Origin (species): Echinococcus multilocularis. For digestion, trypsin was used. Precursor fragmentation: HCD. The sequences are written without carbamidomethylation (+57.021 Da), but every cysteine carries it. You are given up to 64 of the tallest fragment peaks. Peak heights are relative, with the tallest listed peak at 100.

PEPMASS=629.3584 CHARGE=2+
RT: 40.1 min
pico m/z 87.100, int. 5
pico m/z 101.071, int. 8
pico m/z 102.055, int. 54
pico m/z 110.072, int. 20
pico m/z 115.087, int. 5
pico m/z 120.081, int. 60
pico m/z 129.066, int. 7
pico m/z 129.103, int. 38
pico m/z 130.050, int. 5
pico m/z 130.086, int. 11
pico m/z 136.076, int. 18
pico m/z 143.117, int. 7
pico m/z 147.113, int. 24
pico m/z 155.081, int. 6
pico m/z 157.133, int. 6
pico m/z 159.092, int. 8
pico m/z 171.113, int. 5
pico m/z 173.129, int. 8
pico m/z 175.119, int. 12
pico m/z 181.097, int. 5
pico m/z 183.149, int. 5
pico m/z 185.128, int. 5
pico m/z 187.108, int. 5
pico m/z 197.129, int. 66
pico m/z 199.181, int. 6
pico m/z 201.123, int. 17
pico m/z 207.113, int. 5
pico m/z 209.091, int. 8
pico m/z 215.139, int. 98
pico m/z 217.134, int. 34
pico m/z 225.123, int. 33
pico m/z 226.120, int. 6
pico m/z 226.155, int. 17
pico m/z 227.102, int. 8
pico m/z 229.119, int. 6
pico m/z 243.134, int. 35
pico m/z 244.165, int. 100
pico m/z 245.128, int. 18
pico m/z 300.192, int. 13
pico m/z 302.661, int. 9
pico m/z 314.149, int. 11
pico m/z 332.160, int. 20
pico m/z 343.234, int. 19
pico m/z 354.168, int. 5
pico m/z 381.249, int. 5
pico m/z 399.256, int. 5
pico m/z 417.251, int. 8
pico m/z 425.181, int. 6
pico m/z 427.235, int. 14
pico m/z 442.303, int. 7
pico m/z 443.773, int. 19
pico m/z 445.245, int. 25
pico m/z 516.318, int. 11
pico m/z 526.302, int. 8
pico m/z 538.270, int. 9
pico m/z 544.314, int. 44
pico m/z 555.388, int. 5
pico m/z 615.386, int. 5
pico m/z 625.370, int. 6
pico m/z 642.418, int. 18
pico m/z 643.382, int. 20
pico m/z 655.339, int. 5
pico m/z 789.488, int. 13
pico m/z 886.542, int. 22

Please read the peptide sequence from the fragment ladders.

Since the precursor at m/z 629.3584 has charge 2+, its neutral mass is 1256.702 Da.

Series: y; read from: C-terminus; start: water plus a proton (19.018):
y1 147.113: +128.095 = K
y2 244.165: +97.052 = P
y3 343.234: +99.069 = V
y4 442.303: +99.069 = V
y5 555.388: +113.085 = L/I
y6 642.418: +87.030 = S
y7 789.488: +147.070 = F
y8 886.542: +97.054 = P
What remains between the final y ion and the whole peptide (MH+)? 371.17 = unidentified residues

Together the steps give {371.17}PFSLVVPK, with each open stretch written as its mass. Each L may be isoleucine.

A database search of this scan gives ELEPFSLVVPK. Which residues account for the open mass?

371.17 Da is ELE, whose residues add up to 371.169.
Peptide mass: 1256.702 Da (calculated).

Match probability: 99%
Marked peaks: a1 at 102.055 | Imm-F at 120.081 | y1-18 at 129.103 | y1-17 at 130.086 | y1 at 147.113 | int(SL-28) at 173.129 | int(VP) at 197.129 | int(SL) at 201.123 | int(EP-18) at 209.091 | a2 at 215.139 | int(PF-28) at 217.134 | b2-18 at 225.123 | y2-18 at 226.155 | int(EP) at 227.102 | b2 at 243.134 | y2 at 244.165 | int(PF) at 245.128 | int(SLV) at 300.192 | int(PFS-18) at 314.149 | int(PFS) at 332.160 | y3 at 343.234 | b3-18 at 354.168 | y4 at 442.303 | y8(2+) at 443.773 | int(PFSL) at 445.245 | int(PFSLV) at 544.314 | y5 at 555.388 | y6 at 642.418 | int(PFSLVV) at 643.382 | y7 at 789.488 | y8 at 886.542